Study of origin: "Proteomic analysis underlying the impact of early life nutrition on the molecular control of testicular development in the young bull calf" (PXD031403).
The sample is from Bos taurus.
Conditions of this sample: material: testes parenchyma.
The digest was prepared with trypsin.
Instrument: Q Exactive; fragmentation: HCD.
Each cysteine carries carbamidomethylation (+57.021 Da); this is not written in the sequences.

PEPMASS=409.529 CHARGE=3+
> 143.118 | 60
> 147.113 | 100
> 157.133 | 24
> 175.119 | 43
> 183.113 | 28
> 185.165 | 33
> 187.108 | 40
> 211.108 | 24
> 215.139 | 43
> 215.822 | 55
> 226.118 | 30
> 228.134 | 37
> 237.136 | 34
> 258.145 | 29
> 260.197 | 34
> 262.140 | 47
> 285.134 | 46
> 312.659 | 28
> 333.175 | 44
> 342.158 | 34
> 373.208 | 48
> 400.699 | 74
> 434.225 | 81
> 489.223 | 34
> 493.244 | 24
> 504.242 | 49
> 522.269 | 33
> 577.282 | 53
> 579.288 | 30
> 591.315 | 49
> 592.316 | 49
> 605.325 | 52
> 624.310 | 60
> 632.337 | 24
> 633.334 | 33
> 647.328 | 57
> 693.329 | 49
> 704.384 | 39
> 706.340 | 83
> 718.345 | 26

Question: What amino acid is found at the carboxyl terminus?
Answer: K, lysine.

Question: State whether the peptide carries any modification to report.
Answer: No modifications to list.

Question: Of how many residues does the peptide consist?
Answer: A total of 10 residues.

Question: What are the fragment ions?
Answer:
  147.113 y1
  285.134 b2
  312.659 y5^2
  342.158 b3
  489.223 b4
  624.310 y5

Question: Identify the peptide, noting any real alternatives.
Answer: HFGFNPDQHK 0.99

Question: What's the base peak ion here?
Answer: m/z 147.113 is due to y1, that is, the last residue (K), charge 1+.

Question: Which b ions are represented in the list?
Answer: b2, b3 and b4.

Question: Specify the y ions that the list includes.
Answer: y1 and y5.

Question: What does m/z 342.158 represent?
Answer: m/z 342.158 is due to b3, that is, the first 3 residues (HFG), charge 1+.